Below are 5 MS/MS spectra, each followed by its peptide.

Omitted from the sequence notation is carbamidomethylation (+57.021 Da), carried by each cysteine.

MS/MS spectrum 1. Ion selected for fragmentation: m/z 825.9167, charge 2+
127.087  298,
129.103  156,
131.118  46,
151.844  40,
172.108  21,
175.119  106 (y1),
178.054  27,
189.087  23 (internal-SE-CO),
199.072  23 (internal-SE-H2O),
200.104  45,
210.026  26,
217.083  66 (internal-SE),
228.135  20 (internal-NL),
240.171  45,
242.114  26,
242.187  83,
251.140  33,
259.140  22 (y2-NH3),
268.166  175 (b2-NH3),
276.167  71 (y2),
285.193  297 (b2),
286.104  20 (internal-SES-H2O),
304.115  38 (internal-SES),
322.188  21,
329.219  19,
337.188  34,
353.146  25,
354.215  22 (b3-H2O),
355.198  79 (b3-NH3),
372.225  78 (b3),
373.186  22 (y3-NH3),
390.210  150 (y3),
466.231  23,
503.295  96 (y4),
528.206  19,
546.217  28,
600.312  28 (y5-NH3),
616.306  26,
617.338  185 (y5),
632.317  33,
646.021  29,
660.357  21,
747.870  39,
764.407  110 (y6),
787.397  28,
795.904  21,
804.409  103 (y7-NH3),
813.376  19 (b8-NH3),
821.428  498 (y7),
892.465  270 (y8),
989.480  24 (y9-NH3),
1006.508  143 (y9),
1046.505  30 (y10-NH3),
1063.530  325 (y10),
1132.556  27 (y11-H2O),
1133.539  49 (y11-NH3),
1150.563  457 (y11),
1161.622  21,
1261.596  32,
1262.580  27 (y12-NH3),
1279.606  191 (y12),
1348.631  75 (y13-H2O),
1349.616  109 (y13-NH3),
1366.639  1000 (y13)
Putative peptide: LK(carb)SESGNAGFNLNTR
Estimated probability: 85%
Other possibilities: anything else [15%]
Modifications: carbamylation on K2
Share of listed intensity explained: 80%
From protein: Putative Vitamin B12 transporter BtuB (NITINOP_2550, A0A0S4L0I7)

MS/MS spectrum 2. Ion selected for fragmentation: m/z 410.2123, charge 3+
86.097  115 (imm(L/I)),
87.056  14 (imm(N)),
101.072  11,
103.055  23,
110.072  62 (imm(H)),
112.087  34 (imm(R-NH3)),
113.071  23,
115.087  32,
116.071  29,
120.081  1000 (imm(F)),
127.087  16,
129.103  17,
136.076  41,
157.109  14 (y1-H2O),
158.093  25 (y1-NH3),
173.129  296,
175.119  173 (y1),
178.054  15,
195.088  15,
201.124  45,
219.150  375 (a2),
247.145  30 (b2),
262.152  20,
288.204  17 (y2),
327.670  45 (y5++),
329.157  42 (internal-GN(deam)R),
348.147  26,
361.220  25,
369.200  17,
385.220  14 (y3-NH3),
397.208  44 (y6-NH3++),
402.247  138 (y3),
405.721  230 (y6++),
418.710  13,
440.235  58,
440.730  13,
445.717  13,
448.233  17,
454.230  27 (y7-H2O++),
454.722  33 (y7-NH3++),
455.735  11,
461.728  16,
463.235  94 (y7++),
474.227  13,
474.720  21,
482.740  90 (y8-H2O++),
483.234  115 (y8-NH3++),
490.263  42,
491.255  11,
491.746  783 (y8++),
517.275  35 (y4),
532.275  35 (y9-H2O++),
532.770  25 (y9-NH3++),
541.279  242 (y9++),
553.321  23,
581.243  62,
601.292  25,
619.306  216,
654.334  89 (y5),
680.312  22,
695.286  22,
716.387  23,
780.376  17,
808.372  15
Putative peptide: FVGN(deam)RHDNLR
Estimated probability: 99%
Other possibilities: none
Modifications: deamidation on N4
Share of listed intensity explained: 75%
From protein: Putative Vitamin B12 transporter BtuB (NITINOP_2550, A0A0S4L0I7)

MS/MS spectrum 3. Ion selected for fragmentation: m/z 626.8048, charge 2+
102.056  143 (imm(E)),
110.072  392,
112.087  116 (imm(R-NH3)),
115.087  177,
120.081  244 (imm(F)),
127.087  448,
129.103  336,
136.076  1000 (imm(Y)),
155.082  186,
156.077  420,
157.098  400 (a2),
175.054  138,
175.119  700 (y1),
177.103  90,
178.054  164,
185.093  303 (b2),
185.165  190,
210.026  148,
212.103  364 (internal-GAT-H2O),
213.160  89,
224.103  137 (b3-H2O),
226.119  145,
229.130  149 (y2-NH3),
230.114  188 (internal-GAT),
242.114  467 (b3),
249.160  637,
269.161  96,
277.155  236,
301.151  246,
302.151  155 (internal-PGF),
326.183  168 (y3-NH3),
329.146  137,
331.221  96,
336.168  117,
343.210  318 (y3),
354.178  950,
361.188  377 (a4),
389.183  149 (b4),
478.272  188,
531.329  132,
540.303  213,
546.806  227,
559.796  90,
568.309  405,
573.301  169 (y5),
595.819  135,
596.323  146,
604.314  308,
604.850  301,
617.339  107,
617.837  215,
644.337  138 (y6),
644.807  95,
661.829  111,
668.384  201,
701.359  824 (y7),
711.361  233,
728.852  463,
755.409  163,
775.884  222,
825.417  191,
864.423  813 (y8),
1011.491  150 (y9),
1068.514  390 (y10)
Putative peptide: SPGFYGATEPAR
Estimated probability: 99%
Other possibilities: none
Modifications: none
Share of listed intensity explained: 45%
From protein: Putative Vitamin B12 transporter BtuB (NITINOP_2550, A0A0S4L0I7)

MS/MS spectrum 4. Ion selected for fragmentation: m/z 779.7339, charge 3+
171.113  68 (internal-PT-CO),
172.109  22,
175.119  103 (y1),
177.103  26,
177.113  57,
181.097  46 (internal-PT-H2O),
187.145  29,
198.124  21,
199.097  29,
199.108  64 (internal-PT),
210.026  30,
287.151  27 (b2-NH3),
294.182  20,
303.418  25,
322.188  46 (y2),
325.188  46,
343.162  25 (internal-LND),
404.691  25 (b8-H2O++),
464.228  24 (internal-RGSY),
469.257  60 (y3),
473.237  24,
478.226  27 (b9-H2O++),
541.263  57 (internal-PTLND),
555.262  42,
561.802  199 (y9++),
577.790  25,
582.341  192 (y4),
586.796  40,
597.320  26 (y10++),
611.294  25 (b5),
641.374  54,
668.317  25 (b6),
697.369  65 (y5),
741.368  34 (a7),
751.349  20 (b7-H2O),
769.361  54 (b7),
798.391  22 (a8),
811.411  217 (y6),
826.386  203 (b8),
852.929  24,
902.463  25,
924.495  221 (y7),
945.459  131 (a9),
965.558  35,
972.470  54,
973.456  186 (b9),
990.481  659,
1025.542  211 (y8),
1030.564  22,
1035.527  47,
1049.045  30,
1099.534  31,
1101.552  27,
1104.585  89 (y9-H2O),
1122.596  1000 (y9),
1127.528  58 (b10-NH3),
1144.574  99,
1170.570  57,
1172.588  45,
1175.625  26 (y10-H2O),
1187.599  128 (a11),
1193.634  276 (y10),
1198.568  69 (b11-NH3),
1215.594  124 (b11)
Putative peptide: FRGSYGTGFK(carb)APTLNDLFFR
Estimated probability: 90%
Other possibilities: none
Modifications: carbamylation on K10
Share of listed intensity explained: 72%
From protein: Putative Vitamin B12 transporter BtuB (NITINOP_2550, A0A0S4L0I7)

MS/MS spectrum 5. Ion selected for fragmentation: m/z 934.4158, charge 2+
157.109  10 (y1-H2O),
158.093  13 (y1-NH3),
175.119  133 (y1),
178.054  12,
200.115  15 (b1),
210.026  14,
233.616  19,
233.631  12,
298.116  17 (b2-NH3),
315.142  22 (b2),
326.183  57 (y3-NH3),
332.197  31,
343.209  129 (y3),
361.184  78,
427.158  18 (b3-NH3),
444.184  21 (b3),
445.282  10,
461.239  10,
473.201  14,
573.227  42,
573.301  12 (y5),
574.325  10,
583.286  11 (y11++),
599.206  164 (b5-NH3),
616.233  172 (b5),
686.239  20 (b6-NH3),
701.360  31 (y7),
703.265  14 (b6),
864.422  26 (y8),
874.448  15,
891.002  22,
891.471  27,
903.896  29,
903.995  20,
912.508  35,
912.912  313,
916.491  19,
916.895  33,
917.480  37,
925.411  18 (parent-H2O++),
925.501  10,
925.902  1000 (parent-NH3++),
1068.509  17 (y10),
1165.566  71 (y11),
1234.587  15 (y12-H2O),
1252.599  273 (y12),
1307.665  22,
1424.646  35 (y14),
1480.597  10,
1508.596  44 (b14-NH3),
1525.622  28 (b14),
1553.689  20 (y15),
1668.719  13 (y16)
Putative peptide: (carb)-RDEGDSPGFYGATEPAR
Estimated probability: 90%
Other possibilities: none
Modifications: carbamylation on the N-terminus
Share of listed intensity explained: 74%
From protein: Putative Vitamin B12 transporter BtuB (NITINOP_2550, A0A0S4L0I7)

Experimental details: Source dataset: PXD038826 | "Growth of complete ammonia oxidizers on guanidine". Organism: Candidatus Nitrospira inopinata. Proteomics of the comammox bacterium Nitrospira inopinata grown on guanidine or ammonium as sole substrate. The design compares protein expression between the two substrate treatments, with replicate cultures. For digestion, trypsin was used. Fragmentation was carried out by HCD, with Q Exactive HF as the instrument.